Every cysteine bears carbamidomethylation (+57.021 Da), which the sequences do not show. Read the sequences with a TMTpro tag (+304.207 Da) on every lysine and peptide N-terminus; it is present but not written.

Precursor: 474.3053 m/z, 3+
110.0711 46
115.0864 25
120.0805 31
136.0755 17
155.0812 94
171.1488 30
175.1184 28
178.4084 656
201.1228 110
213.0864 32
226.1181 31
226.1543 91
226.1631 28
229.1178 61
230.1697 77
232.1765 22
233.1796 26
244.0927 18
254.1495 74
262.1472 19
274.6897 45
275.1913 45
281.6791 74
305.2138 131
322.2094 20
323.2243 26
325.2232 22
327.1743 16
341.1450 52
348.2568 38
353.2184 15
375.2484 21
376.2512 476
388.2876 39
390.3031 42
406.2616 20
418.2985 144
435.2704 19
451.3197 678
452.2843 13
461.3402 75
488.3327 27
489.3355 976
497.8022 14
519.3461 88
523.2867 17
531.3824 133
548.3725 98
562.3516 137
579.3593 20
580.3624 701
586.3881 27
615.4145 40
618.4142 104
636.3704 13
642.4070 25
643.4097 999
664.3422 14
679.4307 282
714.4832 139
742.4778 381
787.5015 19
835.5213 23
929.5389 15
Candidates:
#1 AIPGVVEK | 99%
Modified residues: only the fixed ones
Chemical formula: C53[13C]14H115N11[15N]4O17
Mass error: -0.4 ppm
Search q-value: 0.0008
Protein: Exosome RNA helicase MTR4 (MTREX, P42285)
Observed mass: 1419.894 Da
Residues the ladder does not order: none
Fragment matches: 155.08: int PG, 201.12: int VE-CO, 226.16: y1²⁺, 229.12: int VE, 254.15: int PGV, 281.68: y2-H2O²⁺, 305.21: tag ion, 348.26: a1, 353.22: int PGVV, 376.25: b1, 451.32: y1, 461.34: a2, 489.34: b2, 562.35: y2-H2O, 580.36: y2, 586.39: b3, 615.41: a4, 643.41: b4, 679.43: y3, 714.48: a5, 742.48: b5, 835.52: y5

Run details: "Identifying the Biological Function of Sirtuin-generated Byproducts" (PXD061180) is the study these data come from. This one is from Homo sapiens. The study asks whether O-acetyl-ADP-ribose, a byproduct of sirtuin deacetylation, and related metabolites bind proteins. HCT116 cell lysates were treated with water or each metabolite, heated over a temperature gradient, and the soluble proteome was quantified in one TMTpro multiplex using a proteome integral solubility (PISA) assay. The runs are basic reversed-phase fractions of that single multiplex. Conditions of this sample: strain: HCT116; material: cell lysate; extract: soluble fraction after 48-58 °C heat gradient; multiplexed treatments: water control, O-acetyl-ADP-ribose, ADP-ribose, nicotinamide, NAD, AMP (1 mM each). The protease here was trypsin. MS2 spectra: HCD, acquired on Orbitrap Fusion Lumos.